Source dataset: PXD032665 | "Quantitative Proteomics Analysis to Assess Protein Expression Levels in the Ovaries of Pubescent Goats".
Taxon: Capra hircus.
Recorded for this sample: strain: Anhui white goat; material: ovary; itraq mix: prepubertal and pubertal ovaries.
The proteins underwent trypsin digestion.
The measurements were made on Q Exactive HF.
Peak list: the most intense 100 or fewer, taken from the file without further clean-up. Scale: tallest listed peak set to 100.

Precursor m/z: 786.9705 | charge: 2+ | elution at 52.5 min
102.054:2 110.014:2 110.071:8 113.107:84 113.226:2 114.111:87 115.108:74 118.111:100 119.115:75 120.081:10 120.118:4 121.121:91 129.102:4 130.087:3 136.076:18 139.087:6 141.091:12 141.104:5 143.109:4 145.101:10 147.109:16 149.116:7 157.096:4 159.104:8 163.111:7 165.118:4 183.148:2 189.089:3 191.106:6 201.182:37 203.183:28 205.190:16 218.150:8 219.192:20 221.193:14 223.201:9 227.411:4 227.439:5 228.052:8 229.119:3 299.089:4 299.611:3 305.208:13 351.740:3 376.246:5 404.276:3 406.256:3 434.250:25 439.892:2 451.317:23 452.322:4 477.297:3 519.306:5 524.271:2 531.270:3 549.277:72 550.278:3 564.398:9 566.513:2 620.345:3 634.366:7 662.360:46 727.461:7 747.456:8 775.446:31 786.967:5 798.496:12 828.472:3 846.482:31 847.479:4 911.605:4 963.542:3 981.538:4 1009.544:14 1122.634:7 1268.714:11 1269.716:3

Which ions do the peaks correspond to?
y_1 +K[iTRAQ8plex] 451.317 | y_2 +L 564.398 | y_3 +Y 727.461 | y_4 +A 798.496 | b_1 +[iTRAQ8plex]-E 434.250 | b_2 +D 549.277 | b_3 +L 662.360 | b_4 +I 775.446 | b_5 +A 846.482 | b_6 +Y 1009.544 | b_7 +L 1122.634 | b_2-H2O 531.270 | b_5-H2O 828.472 | a_1 406.256 | a_3 634.366 | precursor^2 786.967 | internal DL 229.119 | immonium E 102.054 | immonium Y 136.076 | reporter ion 113.107 | reporter ion 114.111 | reporter ion 115.108 | reporter ion 118.111 | reporter ion 119.115 | reporter ion 120.118 | reporter ion 121.121 | y_1 13C 452.322 | b_2 13C 550.278 | b_5 13C 847.479

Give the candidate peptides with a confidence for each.
[iTRAQ8plex]-EDLIAYLK[iTRAQ8plex]
Assignment confidence: very strong

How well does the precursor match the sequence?
The computed m/z is 786.9765; the error is therefore -7.6 ppm.

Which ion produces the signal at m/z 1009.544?
m/z: 1009.544 | Ion: b_6 | Description: the first 6 residues (EDLIAY), charge 1+

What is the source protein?
Cytochrome c (CYCS, P62894, Bos taurus), residues 93 to 100 (shared; other genes: 9).

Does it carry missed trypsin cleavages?
Count: 0.